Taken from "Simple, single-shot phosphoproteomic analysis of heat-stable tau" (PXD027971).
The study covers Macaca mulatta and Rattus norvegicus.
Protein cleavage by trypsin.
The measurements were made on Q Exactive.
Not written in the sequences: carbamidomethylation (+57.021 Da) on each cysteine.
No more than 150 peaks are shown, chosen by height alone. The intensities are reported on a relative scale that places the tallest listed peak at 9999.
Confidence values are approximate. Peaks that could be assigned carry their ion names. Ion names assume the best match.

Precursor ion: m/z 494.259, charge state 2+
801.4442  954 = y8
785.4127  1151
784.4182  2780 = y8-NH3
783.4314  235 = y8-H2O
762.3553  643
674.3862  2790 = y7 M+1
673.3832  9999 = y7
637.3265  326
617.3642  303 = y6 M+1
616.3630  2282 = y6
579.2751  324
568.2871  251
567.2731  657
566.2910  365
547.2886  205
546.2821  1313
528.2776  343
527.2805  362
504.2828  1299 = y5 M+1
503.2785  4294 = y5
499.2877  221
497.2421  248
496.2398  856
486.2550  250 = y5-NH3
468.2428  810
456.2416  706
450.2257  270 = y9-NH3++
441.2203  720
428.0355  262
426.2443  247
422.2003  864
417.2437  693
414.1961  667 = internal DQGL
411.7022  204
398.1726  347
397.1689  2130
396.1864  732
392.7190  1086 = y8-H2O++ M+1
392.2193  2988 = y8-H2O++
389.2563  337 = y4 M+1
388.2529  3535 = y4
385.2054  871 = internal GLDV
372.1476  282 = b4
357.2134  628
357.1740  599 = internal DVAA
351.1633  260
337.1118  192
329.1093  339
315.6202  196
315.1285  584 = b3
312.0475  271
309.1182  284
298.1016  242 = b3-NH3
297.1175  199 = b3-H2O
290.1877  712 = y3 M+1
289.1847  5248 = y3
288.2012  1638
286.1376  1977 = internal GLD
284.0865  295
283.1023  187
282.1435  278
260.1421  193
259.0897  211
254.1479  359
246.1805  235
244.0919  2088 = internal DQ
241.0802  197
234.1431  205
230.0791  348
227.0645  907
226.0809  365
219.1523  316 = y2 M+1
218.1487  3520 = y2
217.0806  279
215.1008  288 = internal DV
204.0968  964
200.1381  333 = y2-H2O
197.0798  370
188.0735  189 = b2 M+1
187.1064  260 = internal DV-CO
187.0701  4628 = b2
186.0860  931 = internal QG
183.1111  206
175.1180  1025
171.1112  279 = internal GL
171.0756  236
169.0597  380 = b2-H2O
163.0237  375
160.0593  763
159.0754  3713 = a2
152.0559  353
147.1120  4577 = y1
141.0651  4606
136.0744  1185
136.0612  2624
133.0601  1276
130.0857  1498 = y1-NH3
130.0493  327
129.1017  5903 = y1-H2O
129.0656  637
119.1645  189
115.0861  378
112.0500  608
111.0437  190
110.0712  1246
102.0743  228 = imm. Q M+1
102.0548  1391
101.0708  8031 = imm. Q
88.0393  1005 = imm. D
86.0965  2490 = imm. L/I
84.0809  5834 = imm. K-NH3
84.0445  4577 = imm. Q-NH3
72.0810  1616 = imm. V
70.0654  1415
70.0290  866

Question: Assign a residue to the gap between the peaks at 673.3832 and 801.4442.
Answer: The interval measures 128.0610 and matches glutamine (Q), residue mass 128.0586.

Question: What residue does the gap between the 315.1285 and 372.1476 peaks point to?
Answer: Here the gap is 57.0191, a match for glycine (G) with its residue mass of 57.0215.

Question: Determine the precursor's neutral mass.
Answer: 986.503 Da, obtained as 2 × (m/z − 1.00728).

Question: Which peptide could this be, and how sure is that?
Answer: ADQGLDVAAK
Est. probability: 0.99

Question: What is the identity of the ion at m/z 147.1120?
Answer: m/z 147.1120 is labelled y1, which refers to the last residue (K), charge 1+.

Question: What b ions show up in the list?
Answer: b2, b3 and b4.

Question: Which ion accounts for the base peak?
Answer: The signal at m/z 673.3832 is annotated y7: the last 7 residues (GLDVAAK), charge 1+.